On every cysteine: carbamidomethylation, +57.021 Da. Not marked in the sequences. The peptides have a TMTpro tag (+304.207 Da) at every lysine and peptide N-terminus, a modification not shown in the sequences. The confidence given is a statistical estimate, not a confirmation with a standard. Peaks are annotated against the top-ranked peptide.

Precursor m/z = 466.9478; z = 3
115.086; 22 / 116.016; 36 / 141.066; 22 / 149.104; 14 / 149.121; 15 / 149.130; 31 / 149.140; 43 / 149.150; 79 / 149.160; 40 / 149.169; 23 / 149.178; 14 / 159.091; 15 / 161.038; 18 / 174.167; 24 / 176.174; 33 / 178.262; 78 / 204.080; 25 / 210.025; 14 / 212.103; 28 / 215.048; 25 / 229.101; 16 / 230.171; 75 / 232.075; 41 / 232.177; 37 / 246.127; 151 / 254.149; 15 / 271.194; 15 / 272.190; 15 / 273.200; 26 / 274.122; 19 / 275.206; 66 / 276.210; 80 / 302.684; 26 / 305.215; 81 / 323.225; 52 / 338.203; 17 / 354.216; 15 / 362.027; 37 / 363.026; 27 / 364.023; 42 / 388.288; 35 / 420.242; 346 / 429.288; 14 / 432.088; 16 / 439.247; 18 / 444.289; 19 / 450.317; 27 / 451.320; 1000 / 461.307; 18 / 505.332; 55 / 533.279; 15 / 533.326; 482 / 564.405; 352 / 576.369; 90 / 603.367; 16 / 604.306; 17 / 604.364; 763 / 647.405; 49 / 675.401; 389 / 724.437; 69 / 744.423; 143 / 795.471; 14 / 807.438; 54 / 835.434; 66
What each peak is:
451.320: y1
564.405: y2
724.437: y3
795.471: y4
420.242: b1
533.326: b2
604.364: b3
675.401: b4
835.434: b5
505.332: a2
576.369: a3
647.405: a4
807.438: a5
204.080: AC-CO internal
232.075: AC internal
246.127: CI-CO internal
274.122: CI internal
305.215: cleaved tag
Assignment: DLAACIK (0.99)
Molecular formula: C49[13C]14H109N11[15N]4O17S
Calculated monoisotopic mass: 1397.8198 Da
Mass error: +1.3 ppm
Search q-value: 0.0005
From protein: Isocitrate dehydrogenase [NADP] cytoplasmic (Idh1, O88844)
Position in protein: 375-381
Species: Mus musculus
Stretches of unproven order: none

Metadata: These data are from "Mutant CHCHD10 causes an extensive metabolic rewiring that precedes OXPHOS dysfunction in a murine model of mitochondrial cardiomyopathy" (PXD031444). Species: Mus musculus. Sample details: material: heart. The sample was digested using trypsin. Setup: Orbitrap Fusion Lumos, HCD.